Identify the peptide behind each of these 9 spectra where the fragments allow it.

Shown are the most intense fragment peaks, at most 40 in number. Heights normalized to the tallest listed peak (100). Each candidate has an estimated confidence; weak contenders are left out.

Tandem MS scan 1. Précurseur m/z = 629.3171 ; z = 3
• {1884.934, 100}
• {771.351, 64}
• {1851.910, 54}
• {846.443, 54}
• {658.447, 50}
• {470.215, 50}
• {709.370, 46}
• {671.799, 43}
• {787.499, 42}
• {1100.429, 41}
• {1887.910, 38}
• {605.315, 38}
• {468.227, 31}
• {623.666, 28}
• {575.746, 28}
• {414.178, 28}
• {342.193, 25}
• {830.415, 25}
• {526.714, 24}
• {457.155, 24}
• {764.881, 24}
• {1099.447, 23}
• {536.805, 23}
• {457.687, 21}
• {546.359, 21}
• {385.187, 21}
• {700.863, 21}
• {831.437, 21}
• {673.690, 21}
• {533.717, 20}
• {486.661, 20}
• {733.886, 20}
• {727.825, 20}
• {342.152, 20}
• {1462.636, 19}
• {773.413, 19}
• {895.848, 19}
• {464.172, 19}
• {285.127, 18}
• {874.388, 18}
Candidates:
  GHFQN[Deamidated]TEFHELISVVK | weak
Interpreted peaks: b3 (342.152) | int EFH (414.178) | b4 (470.215) | y6 (658.447) | b12^2 (727.825) | b13^2 (771.351) | y7 (787.499) | y14^2 (846.443) | b9 (1099.447)

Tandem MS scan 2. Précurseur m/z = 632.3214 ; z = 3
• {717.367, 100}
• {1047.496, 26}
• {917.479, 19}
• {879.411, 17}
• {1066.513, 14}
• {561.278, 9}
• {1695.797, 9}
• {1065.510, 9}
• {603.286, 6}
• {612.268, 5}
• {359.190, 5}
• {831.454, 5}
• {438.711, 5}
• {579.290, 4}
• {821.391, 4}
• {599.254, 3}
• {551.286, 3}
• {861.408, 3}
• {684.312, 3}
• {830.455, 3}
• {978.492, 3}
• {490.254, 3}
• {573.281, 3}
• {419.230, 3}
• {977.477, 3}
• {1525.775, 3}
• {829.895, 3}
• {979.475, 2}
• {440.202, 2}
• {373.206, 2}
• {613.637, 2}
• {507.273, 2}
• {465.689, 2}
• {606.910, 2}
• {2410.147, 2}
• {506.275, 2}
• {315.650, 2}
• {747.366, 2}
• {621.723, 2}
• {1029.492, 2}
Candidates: unknown

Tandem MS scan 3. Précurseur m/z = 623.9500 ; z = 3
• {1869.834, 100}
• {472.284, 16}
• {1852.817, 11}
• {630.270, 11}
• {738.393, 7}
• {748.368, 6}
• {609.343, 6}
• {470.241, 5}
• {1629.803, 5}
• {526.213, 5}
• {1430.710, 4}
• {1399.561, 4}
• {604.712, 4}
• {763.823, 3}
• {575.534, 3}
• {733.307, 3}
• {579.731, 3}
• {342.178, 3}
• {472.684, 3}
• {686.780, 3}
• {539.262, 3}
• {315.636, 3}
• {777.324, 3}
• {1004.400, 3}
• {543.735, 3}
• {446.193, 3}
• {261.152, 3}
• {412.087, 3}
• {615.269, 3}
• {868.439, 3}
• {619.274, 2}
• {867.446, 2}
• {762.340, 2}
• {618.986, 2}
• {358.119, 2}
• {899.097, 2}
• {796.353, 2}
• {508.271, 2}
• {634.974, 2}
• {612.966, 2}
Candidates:
  MLVQC[Carbamidomethyl]M[Oxidation]QD[Dehydrated]QEHPSIR | very weak
  M[Oxidation]LVQC[Carbamidomethyl]MQD[Dehydrated]QEHPSIR | very weak
Interpreted peaks (top candidate): y4 (472.284) | y5 (609.343) | y12^2 (763.823) | b8 (1004.400) | parent (1869.834)

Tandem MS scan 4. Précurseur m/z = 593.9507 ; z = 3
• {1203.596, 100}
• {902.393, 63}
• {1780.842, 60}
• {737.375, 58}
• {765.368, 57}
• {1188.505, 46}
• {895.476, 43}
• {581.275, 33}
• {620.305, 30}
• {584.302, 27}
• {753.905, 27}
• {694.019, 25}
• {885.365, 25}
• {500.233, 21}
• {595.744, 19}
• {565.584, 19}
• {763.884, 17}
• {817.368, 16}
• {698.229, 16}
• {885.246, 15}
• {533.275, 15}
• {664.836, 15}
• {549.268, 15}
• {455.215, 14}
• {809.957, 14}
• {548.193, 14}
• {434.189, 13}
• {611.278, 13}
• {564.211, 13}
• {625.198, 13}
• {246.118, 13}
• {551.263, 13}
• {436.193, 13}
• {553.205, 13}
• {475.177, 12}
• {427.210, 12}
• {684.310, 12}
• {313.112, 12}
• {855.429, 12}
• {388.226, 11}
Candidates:
  RVVC[Carbamidomethyl]SYLGE[Dehydrated]NALC[Carbamidomethyl]EK | weak
Interpreted peaks: y3 (436.193) | y4 (549.268) | y10-NH3^2 (581.275) | b5-H2O (584.302) | y5 (620.305) | a6 (737.375) | b6 (765.368) | b14^2 (817.368) | y8-NH3 (885.365) | y8 (902.393)

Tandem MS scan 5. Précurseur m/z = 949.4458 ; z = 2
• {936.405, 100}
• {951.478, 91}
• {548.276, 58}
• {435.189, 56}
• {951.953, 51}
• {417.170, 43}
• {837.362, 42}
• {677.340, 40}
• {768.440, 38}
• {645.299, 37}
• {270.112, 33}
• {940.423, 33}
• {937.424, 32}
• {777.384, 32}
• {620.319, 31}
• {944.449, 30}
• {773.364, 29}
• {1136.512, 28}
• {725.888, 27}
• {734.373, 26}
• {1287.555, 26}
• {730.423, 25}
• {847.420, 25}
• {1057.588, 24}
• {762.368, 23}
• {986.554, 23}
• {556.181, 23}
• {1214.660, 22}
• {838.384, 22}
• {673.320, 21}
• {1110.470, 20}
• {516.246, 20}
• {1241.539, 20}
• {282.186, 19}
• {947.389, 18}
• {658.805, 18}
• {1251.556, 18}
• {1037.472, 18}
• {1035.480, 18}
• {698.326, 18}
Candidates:
  FASEIVDTVYED[Dehydrated]GDSIR | very weak
  FASEIVDTVYEDGD[Dehydrated]SIR | very weak
  FASEIVDTVYEDGDS[Dehydrated]IR | very weak
  FASEIVDTVYE[Dehydrated]DGDSIR | very weak
Interpreted peaks (top candidate): b4 (435.189) | b5 (548.276) | a7 (734.373) | b7 (762.368) | y8 (936.405) | y9 (1035.480) | y10 (1136.512) | y11 (1251.556)

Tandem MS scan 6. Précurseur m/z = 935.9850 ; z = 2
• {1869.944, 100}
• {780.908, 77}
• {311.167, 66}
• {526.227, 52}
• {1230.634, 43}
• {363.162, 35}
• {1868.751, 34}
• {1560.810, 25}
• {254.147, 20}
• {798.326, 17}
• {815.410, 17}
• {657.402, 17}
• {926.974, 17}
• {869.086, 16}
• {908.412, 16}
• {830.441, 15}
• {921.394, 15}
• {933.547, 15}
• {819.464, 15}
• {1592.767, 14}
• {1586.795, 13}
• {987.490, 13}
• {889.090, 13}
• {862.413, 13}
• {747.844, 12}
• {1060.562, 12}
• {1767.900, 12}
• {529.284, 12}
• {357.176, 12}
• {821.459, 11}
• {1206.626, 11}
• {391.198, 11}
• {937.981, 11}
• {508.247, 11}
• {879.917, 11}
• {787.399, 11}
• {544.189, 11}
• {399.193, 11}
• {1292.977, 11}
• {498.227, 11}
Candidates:
  NPVPTQDN[Deamidated]ALYQQLLR | very weak
  NPVPTQ[Deamidated]DNALYQQLLR | very weak
Interpreted peaks (top candidate): b3 (311.167) | b4-NH3 (391.198) | y5 (657.402) | y13^2 (780.908) | y14^2 (830.441) | b9-NH3 (921.394) | parent-H2O^2 (926.974) | y7 (933.547) | y13 (1560.810)

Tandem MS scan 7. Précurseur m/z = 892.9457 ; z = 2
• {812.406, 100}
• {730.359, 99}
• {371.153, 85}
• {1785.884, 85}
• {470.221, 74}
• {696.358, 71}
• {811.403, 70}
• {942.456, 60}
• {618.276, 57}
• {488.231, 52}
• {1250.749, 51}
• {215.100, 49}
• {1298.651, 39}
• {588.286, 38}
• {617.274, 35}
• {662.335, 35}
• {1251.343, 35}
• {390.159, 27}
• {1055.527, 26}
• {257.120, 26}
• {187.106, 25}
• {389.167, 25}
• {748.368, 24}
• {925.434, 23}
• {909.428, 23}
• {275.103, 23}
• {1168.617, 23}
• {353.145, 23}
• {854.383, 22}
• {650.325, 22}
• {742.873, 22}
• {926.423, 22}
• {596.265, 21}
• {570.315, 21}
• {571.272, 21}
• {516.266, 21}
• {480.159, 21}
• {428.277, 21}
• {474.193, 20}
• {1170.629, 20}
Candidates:
  DVSSVELLMN[Deamidated]NHQGIK | very weak
  DVSSVELLMNN[Deamidated]HQGIK | very weak
  DVSSVELLMNNHQ[Deamidated]GIK | very weak
Interpreted peaks (top candidate): a2 (187.106) | b2 (215.100) | b4-H2O (371.153) | b4 (389.167) | b5-H2O (470.221) | b5 (488.231) | b6 (617.274) | b7 (730.359) | y7 (811.403) | y8-NH3 (925.434) | y8 (942.456) | y9 (1055.527) | y10 (1168.617)

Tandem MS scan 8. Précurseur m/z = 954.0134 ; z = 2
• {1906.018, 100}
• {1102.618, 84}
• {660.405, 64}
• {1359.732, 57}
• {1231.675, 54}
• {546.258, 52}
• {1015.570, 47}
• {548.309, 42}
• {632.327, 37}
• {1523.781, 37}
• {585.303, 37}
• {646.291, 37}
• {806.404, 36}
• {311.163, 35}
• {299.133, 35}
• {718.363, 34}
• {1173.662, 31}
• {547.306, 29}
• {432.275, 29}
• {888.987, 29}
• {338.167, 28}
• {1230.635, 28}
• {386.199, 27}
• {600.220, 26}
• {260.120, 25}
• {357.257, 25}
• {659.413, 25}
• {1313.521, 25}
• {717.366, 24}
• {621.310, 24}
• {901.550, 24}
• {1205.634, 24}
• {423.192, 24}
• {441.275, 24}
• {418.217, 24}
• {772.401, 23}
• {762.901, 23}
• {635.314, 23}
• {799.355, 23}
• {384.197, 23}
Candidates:
  IGTIYEGASNIQLN[Deamidated]TIAK | weak
  IGTIYEGASNIQ[Deamidated]LNTIAK | very weak
Interpreted peaks (top candidate): y4 (432.275) | y5 (547.306) | b5 (548.309) | y6 (660.405) | y8 (901.550) | y9 (1015.570) | y10 (1102.618) | y11 (1173.662) | y13 (1359.732)

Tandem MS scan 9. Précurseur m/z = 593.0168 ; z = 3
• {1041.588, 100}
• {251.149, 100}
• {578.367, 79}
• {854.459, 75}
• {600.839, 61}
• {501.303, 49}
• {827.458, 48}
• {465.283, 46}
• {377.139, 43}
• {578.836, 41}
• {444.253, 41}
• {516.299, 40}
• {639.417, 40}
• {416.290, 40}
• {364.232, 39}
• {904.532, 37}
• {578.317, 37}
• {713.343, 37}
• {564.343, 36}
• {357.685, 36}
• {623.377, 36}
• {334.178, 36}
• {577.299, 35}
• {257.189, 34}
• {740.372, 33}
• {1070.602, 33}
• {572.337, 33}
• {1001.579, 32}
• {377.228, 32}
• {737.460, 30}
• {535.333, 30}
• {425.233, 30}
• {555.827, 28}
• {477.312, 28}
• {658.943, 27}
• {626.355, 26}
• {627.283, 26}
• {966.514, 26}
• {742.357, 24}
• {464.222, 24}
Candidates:
  TLLHIPTQHLYIVTK | strong
Mods: none; Cleavages seen: 6 of 14; Source protein: Carboxylesterase 5A (Ces5a, Q6AW46); Position in protein: 373-387
Interpreted peaks: int LLH (364.232) | b8-NH3^2 (444.253) | b4 (465.283) | b5 (578.367) | y5 (623.377) | int PTQHLY (740.372) | b8 (904.532) | y8 (1001.579) | b9 (1041.588)

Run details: The specimen is from Mus musculus. Proteolysis was carried out with trypsin. Data were collected on timsTOF Pro. Note that fragments of known charge are reported as if singly charged.